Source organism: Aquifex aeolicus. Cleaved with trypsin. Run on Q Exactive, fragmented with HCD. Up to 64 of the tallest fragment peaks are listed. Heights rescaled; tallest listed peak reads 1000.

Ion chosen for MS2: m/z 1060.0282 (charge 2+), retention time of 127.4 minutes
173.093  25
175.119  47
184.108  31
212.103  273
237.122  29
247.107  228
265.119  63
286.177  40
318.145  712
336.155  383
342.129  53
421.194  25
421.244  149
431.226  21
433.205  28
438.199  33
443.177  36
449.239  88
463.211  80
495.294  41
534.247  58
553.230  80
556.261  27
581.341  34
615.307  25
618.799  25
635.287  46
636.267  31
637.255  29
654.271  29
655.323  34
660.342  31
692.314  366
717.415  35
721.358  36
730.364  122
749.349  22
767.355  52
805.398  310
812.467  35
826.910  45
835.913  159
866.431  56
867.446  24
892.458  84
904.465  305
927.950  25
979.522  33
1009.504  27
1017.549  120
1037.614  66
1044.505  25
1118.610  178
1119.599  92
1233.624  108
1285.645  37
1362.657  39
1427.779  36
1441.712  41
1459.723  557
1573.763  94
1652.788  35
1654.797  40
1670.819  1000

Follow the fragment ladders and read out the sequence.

The precursor sits at m/z 1060.0282 with charge 2+, so the neutral mass is 2118.042 Da.

Reading the y ions from the C-terminus, with water plus a proton (19.018) as the start:
y1 175.119: +156.101 = R
y(n) 463.211: +288.092 = a gap that fits C(+57.02) + Q (order open)
y(n) 534.247: +71.036 = A
y(n) 635.287: +101.040 = T
y(n) 692.314: +57.027 = G
y(n) 805.398: +113.084 = L/I
y(n) 904.465: +99.067 = V
y(n) 1017.549: +113.084 = L/I
y(n) 1118.610: +101.061 = T
y(n) 1233.624: +115.014 = D
y(n) 1362.657: +129.033 = E
y(n) 1459.723: +97.066 = P
y(n) 1573.763: +114.040 = N
y(n) 1670.819: +97.056 = P
From the final y ion to the full peptide (MH+): 448.23 = a stretch that the mass alone does not identify

b ions read from the N-terminal end; the starting point is a proton (1.007):
b2 265.119: +264.112 = a gap that fits T + Y (order open)
b3 336.155: +71.036 = A
b4 449.239: +113.084 = L/I
b6 660.342: +211.103 = a gap that fits N + P (order open)

These singly charged ions give only part of the sequence: <gap 264.112>ALPNPEDTLVLGTA<gap 288.092>R. Mass does not tell L from I, so L stands for either.

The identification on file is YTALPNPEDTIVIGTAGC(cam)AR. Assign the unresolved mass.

The gap of 264.112 is YT, calculated 264.111.
The gap of 288.092 is GC(cam)A, calculated 288.089.
Total: 2118.042 Da calculated, 2118.042 Da from the precursor.

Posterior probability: 0.99
Fragment ions: 173.09 -> internal-TA, 175.12 -> y1, 184.11 -> internal-PN-CO, 212.10 -> internal-PN, 237.12 -> a2, 247.11 -> b2-H2O, 265.12 -> b2, 286.18 -> internal-TAL, 318.15 -> b3-H2O, 336.16 -> b3, 342.13 -> internal-PED, 421.24 -> a4, 431.23 -> b4-H2O, 438.20 -> internal-PNPE, 443.18 -> internal-PEDT, 449.24 -> b4, 463.21 -> y4, 534.25 -> y5, 553.23 -> internal-PNPED, 556.26 -> internal-PEDTI, 635.29 -> y6, 654.27 -> internal-PNPEDT, 660.34 -> b6, 692.31 -> y7, 721.36 -> y14-H2O²⁺, 730.36 -> y14²⁺, 805.40 -> y8, 826.91 -> y16-H2O²⁺, 835.91 -> y16²⁺, 892.46 -> y17²⁺, 904.47 -> y9, 1017.55 -> y10, 1118.61 -> y11, 1233.62 -> y12, 1362.66 -> y13, 1441.71 -> y14-H2O, 1459.72 -> y14, 1573.76 -> y15, 1652.79 -> y16-H2O, 1670.82 -> y16